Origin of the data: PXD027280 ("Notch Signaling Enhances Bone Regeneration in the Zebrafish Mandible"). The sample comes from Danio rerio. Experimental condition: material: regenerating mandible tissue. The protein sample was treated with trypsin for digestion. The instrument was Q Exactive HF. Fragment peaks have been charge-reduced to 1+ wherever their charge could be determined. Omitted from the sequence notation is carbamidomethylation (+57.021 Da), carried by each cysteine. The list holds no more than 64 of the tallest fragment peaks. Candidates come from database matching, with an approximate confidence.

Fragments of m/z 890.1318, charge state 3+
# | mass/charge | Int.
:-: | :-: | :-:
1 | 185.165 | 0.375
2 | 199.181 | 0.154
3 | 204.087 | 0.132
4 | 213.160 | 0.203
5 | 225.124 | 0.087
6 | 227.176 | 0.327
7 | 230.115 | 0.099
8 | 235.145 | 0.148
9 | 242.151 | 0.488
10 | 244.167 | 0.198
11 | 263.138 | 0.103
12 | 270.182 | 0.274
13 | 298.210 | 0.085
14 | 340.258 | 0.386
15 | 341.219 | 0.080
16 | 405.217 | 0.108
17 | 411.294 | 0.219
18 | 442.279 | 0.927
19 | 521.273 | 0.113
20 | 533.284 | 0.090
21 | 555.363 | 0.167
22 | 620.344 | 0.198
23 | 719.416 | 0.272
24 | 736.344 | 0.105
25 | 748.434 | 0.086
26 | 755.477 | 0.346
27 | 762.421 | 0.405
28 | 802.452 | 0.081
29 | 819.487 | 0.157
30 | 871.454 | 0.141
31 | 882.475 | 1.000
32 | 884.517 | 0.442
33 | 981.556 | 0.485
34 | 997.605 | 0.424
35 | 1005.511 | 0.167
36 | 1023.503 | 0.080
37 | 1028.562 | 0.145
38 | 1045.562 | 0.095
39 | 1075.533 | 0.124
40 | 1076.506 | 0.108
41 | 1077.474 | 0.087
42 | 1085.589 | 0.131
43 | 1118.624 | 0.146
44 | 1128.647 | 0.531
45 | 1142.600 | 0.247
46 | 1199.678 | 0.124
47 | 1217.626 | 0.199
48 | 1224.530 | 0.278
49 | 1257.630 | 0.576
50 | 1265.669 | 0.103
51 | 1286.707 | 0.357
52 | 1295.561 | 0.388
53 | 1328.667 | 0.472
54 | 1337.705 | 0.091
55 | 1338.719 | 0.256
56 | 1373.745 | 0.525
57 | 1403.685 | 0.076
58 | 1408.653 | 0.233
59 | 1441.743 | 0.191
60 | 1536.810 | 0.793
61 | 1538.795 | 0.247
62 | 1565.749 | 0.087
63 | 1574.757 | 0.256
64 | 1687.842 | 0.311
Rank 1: LVDGILHAPEN[+0.9840]GWGNLVYVVNYPK - 0.95
Modifications: deamidation on N11; Calculated mass: 2667.3697 Da; Explained intensity: 27%; Bonds covered: 14 of 23; Protein's organism: Danio rerio
Fragment matches: {"a2": 185.165, "b2": 213.160, "y2": 244.167, "y4": 521.273, "y5": 620.344, "y6": 719.416, "b7": 748.434, "b8": 819.487, "y7": 882.475, "y8": 981.556, "b10": 1045.562, "y20++": 1142.600, "b12": 1217.626, "y11": 1265.669, "b13": 1403.685, "b15": 1574.757, "b16": 1687.842}